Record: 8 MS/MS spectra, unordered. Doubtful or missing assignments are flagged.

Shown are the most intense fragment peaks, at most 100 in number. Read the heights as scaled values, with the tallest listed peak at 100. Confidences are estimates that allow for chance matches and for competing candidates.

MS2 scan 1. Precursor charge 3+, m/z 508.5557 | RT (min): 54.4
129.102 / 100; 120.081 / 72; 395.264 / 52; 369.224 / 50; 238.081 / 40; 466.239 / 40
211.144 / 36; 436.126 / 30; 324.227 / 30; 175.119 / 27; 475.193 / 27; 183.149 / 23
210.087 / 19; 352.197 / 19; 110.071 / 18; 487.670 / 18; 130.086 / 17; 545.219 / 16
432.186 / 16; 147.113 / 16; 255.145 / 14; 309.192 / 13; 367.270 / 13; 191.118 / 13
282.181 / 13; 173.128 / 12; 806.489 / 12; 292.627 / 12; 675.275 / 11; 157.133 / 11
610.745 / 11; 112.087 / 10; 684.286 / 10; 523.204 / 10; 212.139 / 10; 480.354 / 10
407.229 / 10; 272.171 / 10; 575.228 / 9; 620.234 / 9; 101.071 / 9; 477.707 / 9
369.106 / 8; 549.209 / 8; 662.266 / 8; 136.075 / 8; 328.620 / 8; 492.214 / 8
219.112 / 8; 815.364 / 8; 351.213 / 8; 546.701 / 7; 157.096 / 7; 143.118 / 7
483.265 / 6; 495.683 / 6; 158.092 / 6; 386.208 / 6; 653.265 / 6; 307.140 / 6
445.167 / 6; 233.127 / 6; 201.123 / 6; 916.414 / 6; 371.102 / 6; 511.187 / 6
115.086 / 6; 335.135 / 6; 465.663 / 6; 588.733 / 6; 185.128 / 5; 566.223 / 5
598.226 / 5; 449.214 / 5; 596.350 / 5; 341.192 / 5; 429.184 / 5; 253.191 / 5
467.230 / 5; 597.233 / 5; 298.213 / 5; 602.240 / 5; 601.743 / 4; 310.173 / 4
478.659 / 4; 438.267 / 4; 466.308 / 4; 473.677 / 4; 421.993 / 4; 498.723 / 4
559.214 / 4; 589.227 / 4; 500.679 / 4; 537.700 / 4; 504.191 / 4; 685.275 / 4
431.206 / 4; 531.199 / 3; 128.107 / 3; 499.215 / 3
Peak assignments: 147.11 y1 +K, 310.17 y2 +Y, 407.23 y3 +P, 575.23 y10++, 610.75 y11++ +A, 684.29 y12++ +F, 157.10 b2 +GV, 130.09 y1-NH3, 531.20 y9-NH3++, 566.22 y10-H2O++, 601.74 y11-H2O++, 602.24 y11-NH3++, 675.28 y12-H2O++, 129.10 a2, 120.08 F immonium, 136.08 Y immonium
Likeliest peptide: GVFAAGDC(cam)TTVPYK, carrying a calcium ion in place of two protons (+37.947 Da) at an undetermined site
Certainty: 40%
Precursor neutral mass: 1522.645 Da

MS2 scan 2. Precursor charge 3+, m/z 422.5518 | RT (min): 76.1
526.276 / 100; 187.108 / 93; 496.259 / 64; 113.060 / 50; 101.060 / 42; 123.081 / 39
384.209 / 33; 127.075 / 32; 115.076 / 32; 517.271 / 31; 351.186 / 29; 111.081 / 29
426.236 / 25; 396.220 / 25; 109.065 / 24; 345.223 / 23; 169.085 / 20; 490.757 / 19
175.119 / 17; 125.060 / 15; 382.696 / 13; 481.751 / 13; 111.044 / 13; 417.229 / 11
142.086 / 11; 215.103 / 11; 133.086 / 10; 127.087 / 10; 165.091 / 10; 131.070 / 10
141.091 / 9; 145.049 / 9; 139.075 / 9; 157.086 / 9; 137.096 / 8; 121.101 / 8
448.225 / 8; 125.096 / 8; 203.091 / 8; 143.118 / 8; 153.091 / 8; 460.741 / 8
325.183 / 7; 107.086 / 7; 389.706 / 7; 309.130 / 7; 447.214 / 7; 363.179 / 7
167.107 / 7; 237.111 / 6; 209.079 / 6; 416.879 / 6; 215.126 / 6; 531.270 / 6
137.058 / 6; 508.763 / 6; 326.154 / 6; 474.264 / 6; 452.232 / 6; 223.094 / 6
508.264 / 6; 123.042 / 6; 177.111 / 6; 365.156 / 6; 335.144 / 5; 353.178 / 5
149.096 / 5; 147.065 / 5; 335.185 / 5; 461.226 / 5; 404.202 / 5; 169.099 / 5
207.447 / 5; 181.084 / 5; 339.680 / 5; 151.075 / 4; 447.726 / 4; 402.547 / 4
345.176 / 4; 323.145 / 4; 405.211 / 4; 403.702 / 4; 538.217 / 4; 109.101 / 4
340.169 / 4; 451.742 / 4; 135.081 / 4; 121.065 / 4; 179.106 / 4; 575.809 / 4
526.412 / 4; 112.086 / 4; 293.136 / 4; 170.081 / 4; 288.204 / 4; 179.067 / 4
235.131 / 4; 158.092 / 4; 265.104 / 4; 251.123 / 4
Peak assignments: 175.12 y1 +R, 288.20 y2 +L, 345.22 y3 +G, 426.24 y7++, 490.76 y8++ +E, 526.28 y9++ +A, 351.19 y9+++, 575.81 y10++ +V, 384.21 y10+++, 215.10 b2 +DV, 158.09 y1-NH3, 417.23 y7-H2O++, 481.75 y8-H2O++, 517.27 y9-H2O++, 187.11 a2, 416.88 parent-NH3+++, 112.09 R-NH3 immonium
Likeliest peptide: DVAEILLEGLR with a calcium ion in place of two protons (+37.947 Da); the site is not settled
Certainty: 90%
Precursor neutral mass: 1264.634 Da

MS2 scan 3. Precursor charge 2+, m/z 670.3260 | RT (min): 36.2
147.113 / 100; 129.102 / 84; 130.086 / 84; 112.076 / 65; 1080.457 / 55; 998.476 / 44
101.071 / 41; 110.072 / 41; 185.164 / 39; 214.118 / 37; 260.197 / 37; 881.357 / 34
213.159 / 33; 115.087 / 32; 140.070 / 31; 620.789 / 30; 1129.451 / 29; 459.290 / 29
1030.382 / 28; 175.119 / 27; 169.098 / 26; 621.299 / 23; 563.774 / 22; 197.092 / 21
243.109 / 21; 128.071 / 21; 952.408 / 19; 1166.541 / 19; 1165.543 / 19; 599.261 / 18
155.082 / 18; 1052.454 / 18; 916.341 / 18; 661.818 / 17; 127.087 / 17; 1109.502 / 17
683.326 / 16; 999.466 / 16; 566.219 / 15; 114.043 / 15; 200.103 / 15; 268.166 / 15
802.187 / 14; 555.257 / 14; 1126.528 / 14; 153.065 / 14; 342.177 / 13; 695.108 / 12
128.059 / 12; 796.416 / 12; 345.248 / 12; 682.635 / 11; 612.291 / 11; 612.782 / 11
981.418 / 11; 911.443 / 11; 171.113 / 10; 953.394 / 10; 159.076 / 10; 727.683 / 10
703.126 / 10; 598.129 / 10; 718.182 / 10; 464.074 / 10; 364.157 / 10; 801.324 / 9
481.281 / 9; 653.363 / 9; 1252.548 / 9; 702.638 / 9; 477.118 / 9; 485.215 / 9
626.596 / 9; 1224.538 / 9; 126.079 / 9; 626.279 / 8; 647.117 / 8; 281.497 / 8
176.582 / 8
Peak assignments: 147.11 y1 +K, 260.20 y2 +I, 459.29 y4 +AQ, 683.33 y6 +SD(na), 796.42 y7 +I, 911.44 y8 +D, 998.48 y9 +S, 1126.53 y10 +Q, 563.77 y10++, 620.79 y11++ +N, 214.12 b2 +VN, 342.18 b3 +Q, 881.36 b8, 952.41 b9 +A, 1080.46 b10 +Q, 129.10 y1-H2O, 130.09 y1-NH3, 1109.50 y10-NH3, 555.26 y10-NH3++, 612.29 y11-NH3++, 197.09 b2-NH3, 1052.45 a10, 661.82 parent-NH3++, 101.07 Q immonium
Likeliest peptide: VNQSDISDAQIK, carrying a sodium ion in place of a proton (+21.982 Da) at an undetermined site
Certainty: 90%
Precursor neutral mass: 1338.637 Da

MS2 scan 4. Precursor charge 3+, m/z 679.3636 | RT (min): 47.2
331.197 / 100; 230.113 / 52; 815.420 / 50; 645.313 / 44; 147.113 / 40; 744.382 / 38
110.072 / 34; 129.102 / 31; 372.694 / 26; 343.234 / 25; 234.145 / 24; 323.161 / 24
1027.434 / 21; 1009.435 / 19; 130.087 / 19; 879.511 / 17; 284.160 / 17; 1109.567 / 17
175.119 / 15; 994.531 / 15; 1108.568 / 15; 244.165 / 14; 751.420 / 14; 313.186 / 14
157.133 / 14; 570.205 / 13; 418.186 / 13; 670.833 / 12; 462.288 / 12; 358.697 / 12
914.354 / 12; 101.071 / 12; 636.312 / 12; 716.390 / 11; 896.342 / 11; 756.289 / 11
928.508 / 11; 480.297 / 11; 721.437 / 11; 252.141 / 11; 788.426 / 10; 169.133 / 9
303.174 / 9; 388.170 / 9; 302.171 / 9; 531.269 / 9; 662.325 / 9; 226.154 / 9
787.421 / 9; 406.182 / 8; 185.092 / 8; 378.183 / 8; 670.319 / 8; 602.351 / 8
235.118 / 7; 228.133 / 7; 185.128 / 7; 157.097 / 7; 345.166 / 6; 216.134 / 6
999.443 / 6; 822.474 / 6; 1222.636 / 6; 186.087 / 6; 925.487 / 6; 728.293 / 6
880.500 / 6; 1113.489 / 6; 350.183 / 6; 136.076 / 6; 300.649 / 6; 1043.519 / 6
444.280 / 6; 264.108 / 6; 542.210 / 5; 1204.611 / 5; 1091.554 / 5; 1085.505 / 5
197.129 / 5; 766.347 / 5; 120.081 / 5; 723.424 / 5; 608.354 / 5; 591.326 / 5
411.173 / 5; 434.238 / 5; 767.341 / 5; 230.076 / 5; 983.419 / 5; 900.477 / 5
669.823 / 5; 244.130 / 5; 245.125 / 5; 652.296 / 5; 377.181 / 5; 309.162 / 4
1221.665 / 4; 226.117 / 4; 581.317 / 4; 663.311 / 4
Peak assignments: 147.11 y1 +K, 343.23 y3 +PV, 480.30 y4 +H, 608.35 y5 +Q, 721.44 y6 +L, 822.47 y7 +T, 879.51 y8 +G, 994.53 y9 +N(deam), 1108.57 y10 +N, 1221.67 y11 +L, 418.19 b3 +RNM(ox), 531.27 b4 +I, 645.31 b5 +N, 323.16 b5++, 744.38 b6 +V, 372.69 b6++, 815.42 b7 +A, 928.51 b8 +L, 129.10 y1-H2O, 130.09 y1-NH3, 591.33 y5-NH3, 1091.55 y10-NH3, 581.32 b5-CH4SO, 751.42 b7-CH4SO, 716.39 a6, 787.42 a7, 101.07 Q immonium, 110.07 H immonium, 1109.57 y10 M+1
Likeliest peptide: RNM(ox)INVALNN(deam)GTLQHPVK
Certainty: 98%
PTMs: oxidation on M3 and deamidation on N10; Chemical formula: C86H146N28O27S; Error: +2.8 ppm; Intensity explained: 42%; Precursor neutral mass: 2035.069 Da; Order not fixed by the main ion series: R1-M3, P16-V17

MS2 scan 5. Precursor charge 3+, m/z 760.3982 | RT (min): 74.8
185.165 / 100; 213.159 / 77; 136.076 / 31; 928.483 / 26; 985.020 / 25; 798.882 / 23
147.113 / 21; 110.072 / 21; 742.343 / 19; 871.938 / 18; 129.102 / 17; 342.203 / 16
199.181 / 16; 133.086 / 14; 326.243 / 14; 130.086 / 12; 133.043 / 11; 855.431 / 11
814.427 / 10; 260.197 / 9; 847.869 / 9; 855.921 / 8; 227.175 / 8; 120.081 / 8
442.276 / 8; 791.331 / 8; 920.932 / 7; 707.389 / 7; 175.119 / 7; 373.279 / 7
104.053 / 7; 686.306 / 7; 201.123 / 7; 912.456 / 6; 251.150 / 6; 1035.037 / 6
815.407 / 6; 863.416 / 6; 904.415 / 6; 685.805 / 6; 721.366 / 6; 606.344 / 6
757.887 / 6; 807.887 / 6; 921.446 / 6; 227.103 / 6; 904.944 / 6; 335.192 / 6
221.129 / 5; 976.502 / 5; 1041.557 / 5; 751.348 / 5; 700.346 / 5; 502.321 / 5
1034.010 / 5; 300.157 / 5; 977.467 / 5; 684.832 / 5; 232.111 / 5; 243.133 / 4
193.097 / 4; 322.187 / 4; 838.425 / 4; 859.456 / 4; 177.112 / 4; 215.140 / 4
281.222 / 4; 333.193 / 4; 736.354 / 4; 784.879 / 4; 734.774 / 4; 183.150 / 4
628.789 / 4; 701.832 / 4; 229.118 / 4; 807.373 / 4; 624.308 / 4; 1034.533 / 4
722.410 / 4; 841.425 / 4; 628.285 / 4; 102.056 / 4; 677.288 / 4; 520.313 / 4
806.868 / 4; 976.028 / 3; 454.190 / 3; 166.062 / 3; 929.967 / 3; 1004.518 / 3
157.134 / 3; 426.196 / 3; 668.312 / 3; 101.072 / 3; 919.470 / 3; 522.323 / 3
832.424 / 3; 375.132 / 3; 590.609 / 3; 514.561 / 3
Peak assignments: 147.11 y1 +K, 260.20 y2 +I, 373.28 y3 +L, 502.32 y4 +E, 333.19 y5++ +Y, 722.41 y6 +G, 859.46 y7 +H, 806.87 y13++, 863.42 y14++ +I, 920.93 y15++ +D, 977.47 y16++ +L, 1034.01 y17++ +I, 213.16 b2 +LV, 326.24 b3 +I, 807.89 b14++, 129.10 y1-H2O, 130.09 y1-NH3, 928.48 y8-H3PO4, 757.89 y13-H3PO4++, 814.43 y14-H3PO4++, 871.94 y15-H3PO4++, 985.02 y17-H3PO4++, 798.88 b14-H2O++, 185.17 a2, 199.18 internal IL-CO, 201.12 internal LS, 215.14 internal EL-CO, 227.18 internal IL, 229.12 internal LD, 243.13 internal EL, 342.20 internal ILD, 102.06 E immonium, 110.07 H immonium, 136.08 Y immonium, 807.37 y13++ M+1
Likeliest peptide: LVILDILSRDDS(ph)HGYELIK
Certainty: 50%
Competing matches: LVILDILS(ph)RDDSHGYELIK (confidence 45%)
The peaks do not settle the modification site.
Precursor neutral mass: 2278.173 Da

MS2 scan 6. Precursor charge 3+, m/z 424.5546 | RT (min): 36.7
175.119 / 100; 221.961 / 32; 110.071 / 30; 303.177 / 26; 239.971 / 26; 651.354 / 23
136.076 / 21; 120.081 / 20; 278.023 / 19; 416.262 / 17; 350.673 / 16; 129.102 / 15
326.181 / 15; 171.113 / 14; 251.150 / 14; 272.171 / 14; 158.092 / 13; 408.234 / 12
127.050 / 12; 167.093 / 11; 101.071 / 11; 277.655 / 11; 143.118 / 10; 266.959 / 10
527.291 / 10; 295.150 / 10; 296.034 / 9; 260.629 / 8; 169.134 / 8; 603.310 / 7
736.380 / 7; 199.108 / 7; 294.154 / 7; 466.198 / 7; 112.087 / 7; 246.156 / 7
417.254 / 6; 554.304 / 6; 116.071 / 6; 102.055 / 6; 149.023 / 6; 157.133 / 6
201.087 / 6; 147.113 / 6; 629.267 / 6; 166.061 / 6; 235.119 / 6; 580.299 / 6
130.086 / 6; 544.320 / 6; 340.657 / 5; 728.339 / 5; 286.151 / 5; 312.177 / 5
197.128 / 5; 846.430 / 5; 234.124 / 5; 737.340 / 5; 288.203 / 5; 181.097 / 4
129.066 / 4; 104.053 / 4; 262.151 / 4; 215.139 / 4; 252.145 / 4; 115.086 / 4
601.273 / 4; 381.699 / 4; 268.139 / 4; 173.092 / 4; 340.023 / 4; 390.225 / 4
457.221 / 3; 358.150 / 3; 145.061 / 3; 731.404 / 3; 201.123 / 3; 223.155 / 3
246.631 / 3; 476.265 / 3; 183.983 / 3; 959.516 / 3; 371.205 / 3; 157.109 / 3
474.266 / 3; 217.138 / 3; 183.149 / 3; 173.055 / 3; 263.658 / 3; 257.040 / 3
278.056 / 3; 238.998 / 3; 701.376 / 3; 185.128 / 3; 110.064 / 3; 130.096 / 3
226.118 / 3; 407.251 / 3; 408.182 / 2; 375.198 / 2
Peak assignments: 175.12 y1 +R, 246.16 y2 +A, 303.18 y3 +G, 416.26 y4 +I, 544.32 y5 +Q, 173.06 b2 +GD, 629.27 b5 +VH(cam)Y, 728.34 b6 +V, 157.11 y1-H2O, 158.09 y1-NH3, 286.15 y3-NH3, 527.29 y5-NH3, 145.06 a2, 601.27 a5, 457.22 internal VH(cam)Y, 101.07 Q immonium, 110.07 H immonium, 112.09 R-NH3 immonium, 136.08 Y immonium
Likeliest peptide: GDVH(cam)YVQIGAR
Certainty: 65%
Precursor neutral mass: 1270.642 Da

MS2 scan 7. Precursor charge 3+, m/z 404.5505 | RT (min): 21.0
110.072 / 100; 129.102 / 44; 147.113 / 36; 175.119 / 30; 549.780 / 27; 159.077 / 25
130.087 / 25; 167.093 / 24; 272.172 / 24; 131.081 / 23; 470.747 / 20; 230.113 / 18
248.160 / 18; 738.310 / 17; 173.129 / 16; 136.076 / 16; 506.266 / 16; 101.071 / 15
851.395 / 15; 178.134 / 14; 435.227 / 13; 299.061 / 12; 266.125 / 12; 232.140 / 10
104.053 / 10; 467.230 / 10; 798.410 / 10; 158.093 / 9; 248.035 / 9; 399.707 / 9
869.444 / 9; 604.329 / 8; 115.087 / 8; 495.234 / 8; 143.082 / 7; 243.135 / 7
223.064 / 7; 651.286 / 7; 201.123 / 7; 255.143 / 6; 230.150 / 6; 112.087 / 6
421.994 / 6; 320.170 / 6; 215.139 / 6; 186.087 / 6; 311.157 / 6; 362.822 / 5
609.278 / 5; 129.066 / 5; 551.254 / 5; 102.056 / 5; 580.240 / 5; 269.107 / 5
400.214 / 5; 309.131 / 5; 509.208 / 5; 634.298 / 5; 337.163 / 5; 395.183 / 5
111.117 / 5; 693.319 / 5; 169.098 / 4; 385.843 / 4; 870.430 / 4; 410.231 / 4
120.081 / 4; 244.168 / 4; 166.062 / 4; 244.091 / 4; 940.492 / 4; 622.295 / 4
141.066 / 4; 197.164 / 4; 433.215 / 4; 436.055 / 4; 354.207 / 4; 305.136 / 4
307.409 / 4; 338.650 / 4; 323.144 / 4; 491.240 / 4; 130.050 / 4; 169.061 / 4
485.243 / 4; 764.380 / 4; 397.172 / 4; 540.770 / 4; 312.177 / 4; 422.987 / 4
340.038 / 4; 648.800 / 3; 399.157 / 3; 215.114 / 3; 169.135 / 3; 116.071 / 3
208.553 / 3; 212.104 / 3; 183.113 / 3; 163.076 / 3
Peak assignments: 147.11 y1 +K, 248.16 y2 +T, 604.33 y5 +NEL, 798.41 y6 +H(cam), 399.71 y6++, 869.44 y7 +A, 435.23 y7++, 940.49 y8 +A, 470.75 y8++, 506.27 y9++ +A, 549.78 y10++ +S, 201.12 b2 +IS, 851.40 b8, 129.10 y1-H2O, 130.09 y1-NH3, 230.15 y2-H2O, 116.07 y2-NH3++, 540.77 y10-H2O++, 183.11 b2-H2O, 173.13 a2, 244.17 a3, 212.10 internal SAA-H2O, 230.11 internal SAA, 337.16 internal AAH(cam), 509.21 internal AH(cam)NE, 551.25 internal H(cam)NEL, 102.06 E immonium, 110.07 H immonium
Likeliest peptide: ISAAAH(cam)NELTK
Certainty: 75%
Precursor neutral mass: 1210.630 Da

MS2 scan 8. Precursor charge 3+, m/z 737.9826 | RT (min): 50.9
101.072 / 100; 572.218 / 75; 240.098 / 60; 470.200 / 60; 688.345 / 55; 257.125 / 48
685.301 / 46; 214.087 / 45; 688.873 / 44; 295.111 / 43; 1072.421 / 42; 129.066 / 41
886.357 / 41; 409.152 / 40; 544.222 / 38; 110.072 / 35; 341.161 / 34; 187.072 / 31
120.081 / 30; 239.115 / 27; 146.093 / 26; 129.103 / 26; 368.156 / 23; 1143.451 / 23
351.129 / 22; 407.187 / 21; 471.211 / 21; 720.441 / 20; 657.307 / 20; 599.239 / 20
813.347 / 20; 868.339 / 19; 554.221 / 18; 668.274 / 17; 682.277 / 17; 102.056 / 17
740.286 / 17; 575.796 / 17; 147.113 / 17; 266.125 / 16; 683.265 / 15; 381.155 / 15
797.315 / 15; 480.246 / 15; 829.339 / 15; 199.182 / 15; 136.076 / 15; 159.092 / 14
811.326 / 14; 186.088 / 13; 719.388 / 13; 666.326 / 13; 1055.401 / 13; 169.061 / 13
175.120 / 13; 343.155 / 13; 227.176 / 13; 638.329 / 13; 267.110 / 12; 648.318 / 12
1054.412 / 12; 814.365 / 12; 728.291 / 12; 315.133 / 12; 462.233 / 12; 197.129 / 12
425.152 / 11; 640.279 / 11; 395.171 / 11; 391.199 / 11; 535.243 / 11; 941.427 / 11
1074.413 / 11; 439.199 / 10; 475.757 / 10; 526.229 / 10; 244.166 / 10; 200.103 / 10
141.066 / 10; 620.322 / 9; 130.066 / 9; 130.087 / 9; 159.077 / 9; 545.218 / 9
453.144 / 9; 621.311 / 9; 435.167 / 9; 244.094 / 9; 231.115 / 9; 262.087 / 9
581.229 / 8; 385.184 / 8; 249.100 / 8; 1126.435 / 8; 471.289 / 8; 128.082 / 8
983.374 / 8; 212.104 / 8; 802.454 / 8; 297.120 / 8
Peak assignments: 470.20 y4, 599.24 y5 +E, 728.29 y6 +E, 829.34 y7 +T, 886.36 y8 +G, 1072.42 y10 +GE, 1143.45 y11 +A, 295.11 b2 +FM(ox), 409.15 b3 +N, 572.22 b4 +Y, 685.30 b5 +L, 813.35 b6 +Q, 941.43 b7 +Q, 187.07 y2-H2O, 315.13 y3-H2O, 581.23 y5-H2O, 811.33 y7-H2O, 868.34 y8-H2O, 435.17 y8-NH3++, 1054.41 y10-H2O, 1055.40 y10-NH3, 1126.44 y11-NH3, 231.12 b2-CH4SO, 668.27 b5-NH3, 381.16 a3, 544.22 a4, 657.31 a5, 244.09 internal GEG, 257.13 internal QAG, 385.18 internal QQQ, 391.20 internal NYL, 395.17 internal EHQ, 425.15 internal M(ox)NY, 101.07 Q immonium, 102.06 E immonium, 110.07 H immonium, 120.08 F immonium, 136.08 Y immonium
Likeliest peptide: FM(ox)NYLQQQAGEGTEEHQDA
Certainty: 99%
PTMs: oxidation on M2; Chemical formula: C92H134N26O36S; Error: +3.8 ppm; Intensity explained: 49%; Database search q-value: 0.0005; Precursor neutral mass: 2210.926 Da; Peptide ends: one end was not made by the enzyme; Order not fixed by the main ion series: F1-M2, G10-E11, H16-A19

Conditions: The sample was digested using trypsin. Instrument used: Q Exactive HF. Fragmentation used: HCD.